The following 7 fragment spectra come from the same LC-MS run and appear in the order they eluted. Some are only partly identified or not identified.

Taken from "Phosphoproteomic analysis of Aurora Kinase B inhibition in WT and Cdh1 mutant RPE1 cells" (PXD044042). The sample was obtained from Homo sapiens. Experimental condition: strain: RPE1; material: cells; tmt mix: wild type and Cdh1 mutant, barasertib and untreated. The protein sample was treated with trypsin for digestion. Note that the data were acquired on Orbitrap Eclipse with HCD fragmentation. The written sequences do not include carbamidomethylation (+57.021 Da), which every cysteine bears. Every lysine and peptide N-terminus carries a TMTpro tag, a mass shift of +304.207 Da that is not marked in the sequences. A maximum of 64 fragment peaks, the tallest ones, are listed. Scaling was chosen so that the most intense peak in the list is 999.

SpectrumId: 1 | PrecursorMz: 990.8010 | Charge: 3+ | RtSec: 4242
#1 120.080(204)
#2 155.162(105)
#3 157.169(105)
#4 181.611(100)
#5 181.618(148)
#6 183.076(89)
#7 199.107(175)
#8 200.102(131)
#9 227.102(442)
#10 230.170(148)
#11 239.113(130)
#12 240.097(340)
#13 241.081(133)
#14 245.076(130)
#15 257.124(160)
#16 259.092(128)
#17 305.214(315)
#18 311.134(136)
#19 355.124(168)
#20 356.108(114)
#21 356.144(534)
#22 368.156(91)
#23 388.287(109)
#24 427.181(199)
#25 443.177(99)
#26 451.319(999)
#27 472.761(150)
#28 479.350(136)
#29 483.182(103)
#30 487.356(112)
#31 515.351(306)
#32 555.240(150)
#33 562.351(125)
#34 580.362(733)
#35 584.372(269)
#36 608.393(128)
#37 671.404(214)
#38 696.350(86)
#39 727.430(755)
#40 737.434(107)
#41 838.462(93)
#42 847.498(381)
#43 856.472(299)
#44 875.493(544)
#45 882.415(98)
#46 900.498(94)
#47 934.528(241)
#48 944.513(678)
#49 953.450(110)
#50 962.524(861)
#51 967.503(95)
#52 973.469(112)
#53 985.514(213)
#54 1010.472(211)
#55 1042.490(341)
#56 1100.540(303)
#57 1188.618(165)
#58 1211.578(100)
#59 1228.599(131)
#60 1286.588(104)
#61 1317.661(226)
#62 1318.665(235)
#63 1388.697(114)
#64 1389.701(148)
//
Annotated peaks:
y1 +K: 451.319
y2 +E: 580.362
y3 +F: 727.430
y4 +E: 856.472
y5 +E: 985.514
y6 +D: 1100.540
y7 +Q: 1228.599
b2 +PL: 515.351
b6: 973.469
b9 +SPE: 1286.588
y2-H2O: 562.351
y4-H2O: 838.462
y5-H2O: 967.503
y7-NH3: 1211.578
b3-H3PO4: 584.372
b4-H3PO4: 671.404
b6-H3PO4: 875.493
b7-H3PO4: 962.524
b7-H2O: 1042.490
b9-H3PO4: 1188.618
b10-H3PO4: 1317.661
b11-H3PO4: 1388.697
a2: 487.356
internal-PE-CO: 199.107
internal-AQ: 200.102
internal-PE: 227.102
internal-EE-H2O: 241.081
internal-DE: 245.076
internal-QQ: 257.124
internal-EE: 259.092
internal-PEE: 356.144
internal-PEEA: 427.181
internal-SPEE: 443.177
internal-PEEAQ: 555.240
Imm-F: 120.080
cleaved tag: 305.214
b10-H3PO4 iso1: 1318.665
b11-H3PO4 iso1: 1389.701
Putative peptide: PLS[Phospho]SGFSPEEAQQQDEEFEK
Reliability: more likely than not
Other possibilities: PLSS[Phospho]GFSPEEAQQQDEEFEK (less likely)
Taxon: Homo sapiens

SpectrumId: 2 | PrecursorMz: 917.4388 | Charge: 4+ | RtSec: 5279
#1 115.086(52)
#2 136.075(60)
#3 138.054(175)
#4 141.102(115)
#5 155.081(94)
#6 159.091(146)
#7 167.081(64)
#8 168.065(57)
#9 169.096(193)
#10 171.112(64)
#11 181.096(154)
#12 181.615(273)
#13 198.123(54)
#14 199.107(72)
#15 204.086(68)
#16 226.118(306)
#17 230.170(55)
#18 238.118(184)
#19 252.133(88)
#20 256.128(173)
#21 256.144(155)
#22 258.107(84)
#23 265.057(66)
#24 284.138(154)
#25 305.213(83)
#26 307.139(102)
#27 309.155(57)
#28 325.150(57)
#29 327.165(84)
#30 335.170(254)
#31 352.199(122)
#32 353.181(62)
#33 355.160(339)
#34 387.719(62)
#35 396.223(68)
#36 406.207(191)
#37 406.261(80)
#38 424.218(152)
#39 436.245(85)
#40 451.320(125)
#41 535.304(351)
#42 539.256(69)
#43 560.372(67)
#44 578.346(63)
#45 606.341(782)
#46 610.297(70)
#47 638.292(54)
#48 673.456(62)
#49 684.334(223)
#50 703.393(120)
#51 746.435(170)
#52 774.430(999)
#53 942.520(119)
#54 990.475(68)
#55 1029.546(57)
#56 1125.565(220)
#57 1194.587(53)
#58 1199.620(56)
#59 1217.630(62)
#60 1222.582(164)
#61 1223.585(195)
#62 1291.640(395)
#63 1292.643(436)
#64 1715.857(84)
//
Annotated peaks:
y6: 684.334
y10: 1125.565
b1 +T: 406.261
b2 +E: 535.304
b3 +A: 606.341
b4 +P: 703.393
b5 +A: 774.430
b7 +PA: 942.520
b8 +S: 1029.546
b10 +ST: 1217.630
y11-H3PO4: 1194.587
y12-H3PO4: 1291.640
b10-H2O: 1199.620
a3: 578.346
a5: 746.435
internal-PAS-H2O: 238.118
internal-PGP: 252.133
internal-PAS: 256.128
internal-TPQ-H2O: 309.155
internal-TPQ: 327.165
internal-PGPT: 353.181
internal-PQE: 355.160
internal-PAPAS: 424.218
internal-PQEPW: 638.292
Imm-W: 159.091
cleaved tag: 305.213
y12-H3PO4 iso1: 1292.643
Putative peptide: TEAPAPASSTPQEPWPGPTAPS[Phospho]PTSRPPWAVD
Reliability: highly likely
Precursor error: -2.8 ppm
Cleavages seen: 10 of 31
Taxon: Homo sapiens
Cleavage: one end was not made by the enzyme

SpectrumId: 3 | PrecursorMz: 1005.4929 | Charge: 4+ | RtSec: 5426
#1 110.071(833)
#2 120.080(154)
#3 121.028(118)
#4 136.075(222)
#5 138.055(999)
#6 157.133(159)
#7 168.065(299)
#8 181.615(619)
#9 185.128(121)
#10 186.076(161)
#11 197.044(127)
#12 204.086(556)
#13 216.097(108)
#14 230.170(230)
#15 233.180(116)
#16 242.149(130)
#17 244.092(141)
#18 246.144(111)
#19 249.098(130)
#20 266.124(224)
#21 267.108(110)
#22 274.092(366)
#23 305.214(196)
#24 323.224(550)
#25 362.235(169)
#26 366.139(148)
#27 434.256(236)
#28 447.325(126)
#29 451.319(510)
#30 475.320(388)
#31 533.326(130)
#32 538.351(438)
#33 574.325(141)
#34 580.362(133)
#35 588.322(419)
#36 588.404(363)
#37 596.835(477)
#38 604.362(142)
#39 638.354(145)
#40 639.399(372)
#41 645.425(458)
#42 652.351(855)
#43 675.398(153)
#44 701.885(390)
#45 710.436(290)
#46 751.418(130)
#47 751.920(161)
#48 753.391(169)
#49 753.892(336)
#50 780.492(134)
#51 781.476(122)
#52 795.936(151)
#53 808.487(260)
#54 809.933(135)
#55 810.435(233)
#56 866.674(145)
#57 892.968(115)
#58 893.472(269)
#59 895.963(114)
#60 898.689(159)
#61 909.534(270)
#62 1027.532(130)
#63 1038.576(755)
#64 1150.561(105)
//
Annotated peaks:
y1 +K: 451.319
y2 +S: 538.351
y3 +T: 639.399
y4 +A: 710.436
y5 +A: 781.476
y6 +Q: 909.534
b1 +E: 434.256
b2 +V: 533.326
b3 +A: 604.362
b4 +A: 675.398
b11++: 753.391
b12++ +L: 809.933
b14-H3PO4++: 892.968
Imm-F: 120.080
cleaved tag: 305.214
b11++ iso1: 753.892
b12++ iso1: 810.435
b14-H3PO4++ iso1: 893.472
Putative peptide: EVAATEEDVTRLPS[Phospho]PTS[Phospho]PFSSLSQDQAATSK at M+1
Reliability: about even
Other possibilities: EVAATEEDVTRLPS[Phospho]PTSPFS[Phospho]SLSQDQAATSK at M+1 (less likely); EVAATEEDVTRLPS[Phospho]PTSPFSS[Phospho]LSQDQAATSK at M+1 (less likely); EVAATEEDVTRLPS[Phospho]PTSPFSSLS[Phospho]QDQAATSK at M+1 (less likely)

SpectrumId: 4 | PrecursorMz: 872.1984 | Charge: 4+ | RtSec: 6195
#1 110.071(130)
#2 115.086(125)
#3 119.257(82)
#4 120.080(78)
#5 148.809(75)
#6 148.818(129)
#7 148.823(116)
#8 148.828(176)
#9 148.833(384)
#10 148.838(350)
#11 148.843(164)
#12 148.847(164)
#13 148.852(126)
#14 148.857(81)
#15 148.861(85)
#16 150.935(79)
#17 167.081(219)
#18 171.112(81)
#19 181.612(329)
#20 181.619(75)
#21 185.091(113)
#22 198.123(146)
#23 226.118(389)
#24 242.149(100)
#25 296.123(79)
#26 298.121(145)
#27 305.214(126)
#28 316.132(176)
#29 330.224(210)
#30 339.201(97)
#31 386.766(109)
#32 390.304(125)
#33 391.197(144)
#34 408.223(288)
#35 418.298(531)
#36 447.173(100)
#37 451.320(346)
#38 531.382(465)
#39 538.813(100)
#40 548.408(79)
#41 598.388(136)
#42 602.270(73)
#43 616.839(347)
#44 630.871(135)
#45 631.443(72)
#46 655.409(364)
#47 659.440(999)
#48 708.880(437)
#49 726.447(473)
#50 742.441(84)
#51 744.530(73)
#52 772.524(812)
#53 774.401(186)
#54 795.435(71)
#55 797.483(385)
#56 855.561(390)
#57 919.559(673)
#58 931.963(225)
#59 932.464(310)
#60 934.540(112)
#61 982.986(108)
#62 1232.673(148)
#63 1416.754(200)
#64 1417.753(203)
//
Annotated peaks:
y1 +K: 451.320
y2 +F: 598.388
y3 +G: 655.409
y4 +A: 726.447
y5 +A: 797.483
y6 +H: 934.540
y9 +PNS: 1232.673
y9++: 616.839
y11 +PS: 1416.754
y11++: 708.880
y12++ +M: 774.401
y15++ +PSM: 931.963
b1 +I: 418.298
b2 +L: 531.382
b3 +Q: 659.440
b4 +L: 772.524
b5 +M[Oxidation]: 919.559
b5-CH4SO: 855.561
a1: 390.304
a3: 631.443
a4: 744.530
internal-PS-H2O: 167.081
internal-PS: 185.091
internal-PQ-CO: 198.123
internal-PQ: 226.118
internal-LQ: 242.149
internal-PSM-H2O: 298.121
internal-PSM: 316.132
internal-PQL: 339.201
internal-PSMM: 447.173
Imm-H: 110.071
Imm-F: 120.080
cleaved tag: 305.214
y15++ iso1: 932.464
y11 iso1: 1417.753
Putative peptide: ILQLM[Oxidation]PQLS[Phospho]PTPSMMPSPNSHAAGFK at M+1
Reliability: more likely than not
Other possibilities: ILQLM[Oxidation]PQLSPT[Phospho]PSMMPSPNSHAAGFK at M+1 (less likely)
Taxon: Homo sapiens

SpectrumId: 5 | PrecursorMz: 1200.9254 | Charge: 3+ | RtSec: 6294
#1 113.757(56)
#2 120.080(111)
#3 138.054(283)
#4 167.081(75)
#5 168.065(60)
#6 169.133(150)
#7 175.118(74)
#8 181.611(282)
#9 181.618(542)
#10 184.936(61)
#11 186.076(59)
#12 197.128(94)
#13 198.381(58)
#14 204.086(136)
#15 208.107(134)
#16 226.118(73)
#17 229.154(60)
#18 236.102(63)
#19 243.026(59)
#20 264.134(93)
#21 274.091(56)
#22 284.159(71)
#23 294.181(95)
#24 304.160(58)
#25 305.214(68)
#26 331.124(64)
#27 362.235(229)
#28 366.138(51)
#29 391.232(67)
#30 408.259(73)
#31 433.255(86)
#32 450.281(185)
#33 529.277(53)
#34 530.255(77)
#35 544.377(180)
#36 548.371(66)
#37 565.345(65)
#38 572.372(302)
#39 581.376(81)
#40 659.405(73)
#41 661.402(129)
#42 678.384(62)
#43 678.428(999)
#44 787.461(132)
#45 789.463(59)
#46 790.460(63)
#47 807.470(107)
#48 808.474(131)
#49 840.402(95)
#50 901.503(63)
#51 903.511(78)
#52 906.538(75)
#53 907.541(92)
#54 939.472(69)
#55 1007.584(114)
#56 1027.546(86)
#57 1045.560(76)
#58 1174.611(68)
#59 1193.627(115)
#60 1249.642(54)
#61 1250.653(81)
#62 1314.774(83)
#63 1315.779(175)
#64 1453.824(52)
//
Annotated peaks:
y2 +PL: 229.154
y5 +PVR: 581.376
y6 +P: 678.428
y7 +E: 807.470
y8 +V: 906.538
y9 +T: 1007.584
y12 +PPL: 1314.774
b1 +G: 362.235
b3 +PL: 572.372
b4 +S: 659.405
b5 +Q: 787.461
b6 +N: 901.503
b8 +GS: 1045.560
b10 +FG: 1249.642
y6-NH3: 661.402
y7-H2O: 789.463
b8-H2O: 1027.546
b9-H2O: 1174.611
a3: 544.377
internal-PV-CO: 169.133
internal-PV: 197.128
internal-PVS: 284.159
internal-PPV: 294.181
internal-SGGE: 331.124
internal-PPVR: 450.281
Imm-F: 120.080
cleaved tag: 305.214
b10 iso1: 1250.653
Putative peptide: GPLSQNGSFGPS[Phospho]PVSGGECSPPLTVEPPVRPL
Reliability: about even
Other possibilities: GPLSQNGSFGPSPVSGGECS[Phospho]PPLTVEPPVRPL (less likely); GPLSQNGSFGPSPVS[Phospho]GGECSPPLTVEPPVRPL (less likely)
Taxon: Homo sapiens

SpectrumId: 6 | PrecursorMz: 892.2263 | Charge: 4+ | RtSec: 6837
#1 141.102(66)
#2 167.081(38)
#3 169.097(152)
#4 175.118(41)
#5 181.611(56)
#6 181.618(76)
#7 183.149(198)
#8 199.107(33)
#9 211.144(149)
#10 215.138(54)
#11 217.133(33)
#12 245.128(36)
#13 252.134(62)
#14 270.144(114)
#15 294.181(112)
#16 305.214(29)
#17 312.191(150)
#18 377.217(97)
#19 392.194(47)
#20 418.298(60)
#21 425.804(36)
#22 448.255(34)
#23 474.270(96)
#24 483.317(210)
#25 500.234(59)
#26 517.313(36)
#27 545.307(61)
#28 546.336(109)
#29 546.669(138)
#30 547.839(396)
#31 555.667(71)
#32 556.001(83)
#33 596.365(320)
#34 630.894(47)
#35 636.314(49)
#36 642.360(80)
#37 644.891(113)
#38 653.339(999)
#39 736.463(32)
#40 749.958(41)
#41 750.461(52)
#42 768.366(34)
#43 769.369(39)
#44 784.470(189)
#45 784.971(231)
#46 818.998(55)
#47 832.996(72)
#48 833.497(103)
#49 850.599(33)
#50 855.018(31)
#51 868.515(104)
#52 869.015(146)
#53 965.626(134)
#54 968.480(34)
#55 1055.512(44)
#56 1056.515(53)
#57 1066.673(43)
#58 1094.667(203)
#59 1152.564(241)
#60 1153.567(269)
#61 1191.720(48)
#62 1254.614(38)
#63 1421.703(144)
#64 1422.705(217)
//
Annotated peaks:
y1 +R: 175.118
y5: 653.339
y6 +D: 768.366
y8 +SL: 968.480
y9 +S: 1055.512
y10 +P: 1152.564
y13 +PAT: 1421.703
b1 +I: 418.298
b2 +K: 850.599
b2++: 425.804
b3 +D: 965.626
b3++: 483.317
b4 +E: 1094.667
b4++: 547.839
b5 +P: 1191.720
b5++: 596.365
b6++ +P: 644.891
b8++ +PL: 749.958
y3-NH3: 392.194
y5-NH3: 636.314
b9-H3PO4++: 784.470
b10-H3PO4++: 832.996
b11-H3PO4++: 868.515
a4: 1066.673
internal-PA-CO: 141.102
internal-PA: 169.097
internal-PL-CO: 183.149
internal-TP: 199.107
internal-PL: 211.144
internal-LT: 215.138
internal-PF-CO: 217.133
internal-PF: 245.128
internal-TPA-H2O: 252.134
internal-TPA: 270.144
internal-PLT-H2O: 294.181
internal-PLT: 312.191
internal-PSSLD: 500.234
cleaved tag: 305.214
b8++ iso1: 750.461
b9-H3PO4++ iso1: 784.971
b10-H3PO4++ iso1: 833.497
b11-H3PO4++ iso1: 869.015
y9 iso1: 1056.515
y10 iso1: 1153.567
y13 iso1: 1422.705
Putative peptide: IKDEPPPLS[Phospho]PAPLTPATPSSLDPFFSR
Reliability: almost certain
Precursor error: -0.2 ppm
Cleavages seen: 14 of 26
Taxon: Homo sapiens
Cleavage: one end was not made by the enzyme

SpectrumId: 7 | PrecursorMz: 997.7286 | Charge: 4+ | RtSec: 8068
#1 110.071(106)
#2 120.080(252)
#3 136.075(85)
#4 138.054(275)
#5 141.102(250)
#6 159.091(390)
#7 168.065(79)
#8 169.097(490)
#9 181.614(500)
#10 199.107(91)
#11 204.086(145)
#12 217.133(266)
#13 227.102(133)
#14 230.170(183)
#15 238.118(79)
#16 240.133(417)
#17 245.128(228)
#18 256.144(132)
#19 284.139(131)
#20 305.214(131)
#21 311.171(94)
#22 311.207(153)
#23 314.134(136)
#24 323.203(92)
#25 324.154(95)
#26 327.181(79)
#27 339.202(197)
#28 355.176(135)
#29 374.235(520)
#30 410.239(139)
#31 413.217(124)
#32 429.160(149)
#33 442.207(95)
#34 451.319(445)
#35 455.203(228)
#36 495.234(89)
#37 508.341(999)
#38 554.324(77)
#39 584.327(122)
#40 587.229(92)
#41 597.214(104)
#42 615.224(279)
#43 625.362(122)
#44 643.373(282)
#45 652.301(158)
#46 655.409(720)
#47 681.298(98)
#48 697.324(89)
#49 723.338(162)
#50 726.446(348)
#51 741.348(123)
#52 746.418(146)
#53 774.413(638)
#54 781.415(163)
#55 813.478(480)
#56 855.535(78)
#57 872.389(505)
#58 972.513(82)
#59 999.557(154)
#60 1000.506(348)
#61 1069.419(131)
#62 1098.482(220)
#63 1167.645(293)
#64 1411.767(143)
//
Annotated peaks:
y1 +K: 451.319
y2 +G: 508.341
y3 +F: 655.409
y4 +A: 726.446
y5 +S: 813.478
y6 +W: 999.557
y8 +PA: 1167.645
y8++: 584.327
y10 +PF: 1411.767
b4: 741.348
b5 +M: 872.389
b7 +PE: 1098.482
b3-H2O: 652.301
b4-H3PO4: 643.373
b4-H2O: 723.338
b5-H3PO4: 774.413
b7-H3PO4: 1000.506
internal-PA-CO: 141.102
internal-PA: 169.097
internal-PT: 199.107
internal-PF-CO: 217.133
internal-PE: 227.102
internal-PAA: 240.133
internal-PF: 245.128
internal-PW-CO: 256.144
internal-PW: 284.139
internal-PTD: 314.134
internal-PEP: 324.154
internal-PAAV: 339.202
internal-PAW: 355.176
internal-PAAVA: 410.239
internal-APFP: 413.217
internal-PTDD: 429.160
internal-PAWS: 442.207
internal-PWGN: 455.203
internal-PTDDGE: 615.224
internal-PEPWGN: 681.298
Imm-F: 120.080
Imm-W: 159.091
cleaved tag: 305.214
Putative peptide: S[Phospho]PTAMPEPWGNPTDDGEPAAVAPFPAWSAFGK at M+1
Reliability: highly likely
Cleavages seen: 11 of 31
Taxon: Homo sapiens